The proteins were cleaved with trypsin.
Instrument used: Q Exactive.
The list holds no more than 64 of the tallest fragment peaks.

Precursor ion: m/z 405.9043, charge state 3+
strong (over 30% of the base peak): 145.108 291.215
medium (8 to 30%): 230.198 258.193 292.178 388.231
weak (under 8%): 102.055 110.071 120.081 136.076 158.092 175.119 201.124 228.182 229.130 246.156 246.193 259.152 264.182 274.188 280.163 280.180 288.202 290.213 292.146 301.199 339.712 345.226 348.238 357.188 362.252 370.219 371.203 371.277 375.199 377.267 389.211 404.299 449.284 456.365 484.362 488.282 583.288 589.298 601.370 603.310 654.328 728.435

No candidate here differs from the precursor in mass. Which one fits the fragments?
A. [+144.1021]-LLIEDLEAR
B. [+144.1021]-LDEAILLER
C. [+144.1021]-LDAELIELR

A ([+144.1021]-LLIEDLEAR).

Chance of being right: 90%
Annotated peaks: 145.108 (intact tag) | 258.193 (b1) | 230.198 (a1) | 246.156 (y2) | 175.119 (y1) | 371.277 (b2) | 375.199 (y3) | 102.055 (immonium E) | 158.092 (y1-NH3) | 488.282 (y4) | 484.362 (b3) | 603.310 (y5) | 229.130 (y2-NH3) | 728.435 (b5) | 357.188 (y3-H2O) | 456.365 (a3)